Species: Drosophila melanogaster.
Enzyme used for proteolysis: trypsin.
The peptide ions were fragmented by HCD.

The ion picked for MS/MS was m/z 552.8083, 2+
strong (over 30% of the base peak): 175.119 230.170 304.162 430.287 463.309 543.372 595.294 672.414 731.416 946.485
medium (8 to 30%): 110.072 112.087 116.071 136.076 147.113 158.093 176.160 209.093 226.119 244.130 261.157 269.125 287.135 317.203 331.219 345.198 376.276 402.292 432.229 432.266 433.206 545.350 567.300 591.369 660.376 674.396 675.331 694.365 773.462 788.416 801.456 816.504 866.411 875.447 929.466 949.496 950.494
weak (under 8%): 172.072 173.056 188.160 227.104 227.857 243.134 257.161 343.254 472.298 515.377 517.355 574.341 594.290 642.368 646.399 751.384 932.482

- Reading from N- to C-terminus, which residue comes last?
  R, that is, arginine.

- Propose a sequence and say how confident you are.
  [+229.1629]-SIIEEER (confident, 99%)

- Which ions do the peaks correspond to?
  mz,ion
112.087,Imm-R-NH3
158.093,y1-NH3+
175.119,y1+
230.170,whole tag
287.135,y2-NH3+
304.162,y2+
317.203,b1+
402.292,a2+
430.287,b2+
433.206,y3+
515.377,a3+
543.372,b3+
672.414,b4+
675.331,y5+
773.462,a5+
788.416,y6+
801.456,b5+

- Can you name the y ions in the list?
  y1, y2, y3, y5 and y6.